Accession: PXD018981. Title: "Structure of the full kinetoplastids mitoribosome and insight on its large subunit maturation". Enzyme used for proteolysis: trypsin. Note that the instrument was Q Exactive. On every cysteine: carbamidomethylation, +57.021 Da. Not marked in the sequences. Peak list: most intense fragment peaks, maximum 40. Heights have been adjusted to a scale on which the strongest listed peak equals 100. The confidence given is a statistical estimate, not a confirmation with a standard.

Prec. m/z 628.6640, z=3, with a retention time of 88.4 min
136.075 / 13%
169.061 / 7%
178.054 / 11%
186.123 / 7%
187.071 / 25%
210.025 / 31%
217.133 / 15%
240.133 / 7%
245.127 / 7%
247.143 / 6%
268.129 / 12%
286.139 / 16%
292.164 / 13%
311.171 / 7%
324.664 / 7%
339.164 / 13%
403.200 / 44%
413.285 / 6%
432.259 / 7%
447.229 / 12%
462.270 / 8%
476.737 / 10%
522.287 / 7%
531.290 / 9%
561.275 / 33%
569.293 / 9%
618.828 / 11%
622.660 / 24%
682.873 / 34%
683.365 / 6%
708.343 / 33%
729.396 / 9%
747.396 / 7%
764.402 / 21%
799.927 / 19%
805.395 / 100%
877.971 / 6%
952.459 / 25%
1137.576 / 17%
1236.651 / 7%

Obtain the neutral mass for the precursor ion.
Neutral mass: 1882.970 Da; formula: (m/z − 1.00728) × 3.

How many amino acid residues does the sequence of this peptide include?
The peptide has 17 residues.

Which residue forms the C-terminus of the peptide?
Arginine, R.

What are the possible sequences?
EGVAYKVGKFPFNANSR, very high

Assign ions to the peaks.
136.075 [imm Y], 169.061 [b2-H2O], 186.123 [int. GK], 187.071 [b2], 245.127 [y2-NH3], 268.129 [b3-H2O], 286.139 [b3], 292.164 [int. YK], 339.164 [b4-H2O], 403.200 [y7^2+], 413.285 [int. KVGK], 432.259 [int. VGKF], 447.229 [y4], 462.270 [int. VAYK], 476.737 [y8^2+], 531.290 [b10-H2O^2+], 561.275 [y5], 569.293 [y10^2+], 618.828 [y11^2+], 622.660 [precursor-H2O^3+], 682.873 [y12^2+], 708.343 [y6], 729.396 [b7-H2O], 747.396 [b7], 764.402 [y13^2+], 799.927 [y14^2+], 805.395 [y7], 877.971 [y16^2+], 952.459 [y8], 1137.576 [y10], 1236.651 [y11]

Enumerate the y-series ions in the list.
y4, y5, y6, y7, y8, y10, y11, y12, y13, y14 and y16.

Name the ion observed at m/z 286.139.
mz=286.139; ion=b3; description=the first 3 residues (EGV), charge 1+

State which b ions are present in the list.
b2, b3 and b7.

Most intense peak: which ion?
The signal at m/z 805.395 is annotated y7: the last 7 residues (PFNANSR), charge 1+.